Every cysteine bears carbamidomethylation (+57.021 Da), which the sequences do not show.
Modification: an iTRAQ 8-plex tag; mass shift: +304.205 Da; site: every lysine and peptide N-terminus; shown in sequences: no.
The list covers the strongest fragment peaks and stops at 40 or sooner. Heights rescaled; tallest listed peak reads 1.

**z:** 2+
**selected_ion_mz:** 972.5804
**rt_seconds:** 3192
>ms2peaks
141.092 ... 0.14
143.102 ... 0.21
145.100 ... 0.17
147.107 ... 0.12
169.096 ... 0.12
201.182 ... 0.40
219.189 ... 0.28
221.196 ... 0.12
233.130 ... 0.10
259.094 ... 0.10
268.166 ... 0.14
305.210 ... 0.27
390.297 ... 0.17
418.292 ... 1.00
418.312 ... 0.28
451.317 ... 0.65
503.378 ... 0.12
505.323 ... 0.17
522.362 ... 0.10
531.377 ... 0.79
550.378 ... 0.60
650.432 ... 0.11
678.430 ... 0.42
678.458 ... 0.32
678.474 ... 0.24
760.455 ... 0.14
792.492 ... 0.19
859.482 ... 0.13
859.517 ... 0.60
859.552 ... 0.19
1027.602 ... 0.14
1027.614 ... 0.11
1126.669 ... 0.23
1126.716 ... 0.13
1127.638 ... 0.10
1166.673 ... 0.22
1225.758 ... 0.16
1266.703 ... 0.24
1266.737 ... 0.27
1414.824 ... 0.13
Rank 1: LIFPYLDLDVK
Est. probability: 99%
Modified residues: only the fixed ones; Chemical formula: C80[13C]14H150N18[15N]2O23; Share of listed intensity explained: 44%; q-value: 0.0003; Order taken from the database: P4-D7, L8-D9
Annotated peaks:
b1 418.292
b2 531.377
y1 451.317
y2 550.378
b3 678.458
y8 1266.737
tag ion 305.210
b7 1166.673
a1 390.297
a2 503.378

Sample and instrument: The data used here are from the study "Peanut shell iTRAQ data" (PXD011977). Material from Arachis hypogaea was analysed. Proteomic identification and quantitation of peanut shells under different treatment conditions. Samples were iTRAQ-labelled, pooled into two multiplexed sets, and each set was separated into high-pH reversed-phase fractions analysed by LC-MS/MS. Conditions of this sample: run type: fraction series; material: shell; extract: high-pH reversed-phase peptide fraction; itraq channels: mixed treatment conditions. Protein digestion was performed with trypsin. The instrument used was TripleTOF 5600.